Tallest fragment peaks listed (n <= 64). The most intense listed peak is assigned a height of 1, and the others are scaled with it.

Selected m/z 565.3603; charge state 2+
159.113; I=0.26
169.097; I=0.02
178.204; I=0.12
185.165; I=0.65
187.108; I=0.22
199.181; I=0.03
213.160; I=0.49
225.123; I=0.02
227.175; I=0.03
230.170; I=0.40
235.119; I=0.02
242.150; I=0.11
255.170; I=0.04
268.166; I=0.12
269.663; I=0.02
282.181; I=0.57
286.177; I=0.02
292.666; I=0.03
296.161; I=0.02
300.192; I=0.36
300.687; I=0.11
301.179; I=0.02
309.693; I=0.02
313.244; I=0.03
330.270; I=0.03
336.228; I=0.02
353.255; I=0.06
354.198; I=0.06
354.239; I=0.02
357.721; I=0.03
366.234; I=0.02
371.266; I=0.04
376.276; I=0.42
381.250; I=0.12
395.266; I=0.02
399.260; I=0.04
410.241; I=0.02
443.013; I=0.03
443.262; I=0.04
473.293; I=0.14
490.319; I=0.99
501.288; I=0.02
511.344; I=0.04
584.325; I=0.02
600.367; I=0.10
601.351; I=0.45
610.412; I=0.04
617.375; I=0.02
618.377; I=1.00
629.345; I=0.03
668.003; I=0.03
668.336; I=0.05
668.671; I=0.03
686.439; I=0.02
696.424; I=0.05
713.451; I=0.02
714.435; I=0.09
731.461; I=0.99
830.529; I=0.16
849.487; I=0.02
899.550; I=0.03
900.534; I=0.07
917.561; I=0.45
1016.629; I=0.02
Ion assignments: 376.276 -> y1, 490.319 -> y2, 618.377 -> y3, 731.461 -> y4, 366.234 -> y4^2, 830.529 -> y5, 917.561 -> y6, 1016.629 -> y7, 213.160 -> b2, 300.192 -> b3, 399.260 -> b4, 473.293 -> y2-NH3, 600.367 -> y3-H2O, 601.351 -> y3-NH3, 713.451 -> y4-H2O, 714.435 -> y4-NH3, 357.721 -> y4-NH3^2, 899.550 -> y6-H2O, 900.534 -> y6-NH3, 282.181 -> b3-H2O, 381.250 -> b4-H2O, 185.165 -> a2, 371.266 -> a4, 159.113 -> internal VS-CO, 169.097 -> internal VS-H2O, 187.108 -> internal VS, 242.150 -> internal LQ, 268.166 -> internal VSV-H2O, 286.177 -> internal VSV, 230.170 -> whole tag
Best match: LVSVLQNK[TMT6plex], probability 0.99
Modified residues: a TMT 6/10/11-plex tag on K8
Molecular formula: C48[13C]4H93N12[15N]O14
Error: -0.8 ppm
Cleavages seen: 7 of 7
From protein: Alanine--tRNA ligase, cytoplasmic (Aars1, Q8BGQ7)
Residues: 247-254
Neutral mass: 1128.706 Da
Order taken from the database: none

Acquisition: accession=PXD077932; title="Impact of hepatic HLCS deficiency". The biological material was derived from Mus musculus. Sample details: run type: fraction series; material: liver; genotype: Hlcs floxed; time: 24 h fasted; tmt mix: eGFP-injected control and iCre-injected Hlcs liver knockout; fraction: 8. Protein cleavage by trypsin. Precursors were fragmented using HCD; instrument: Orbitrap Fusion Lumos.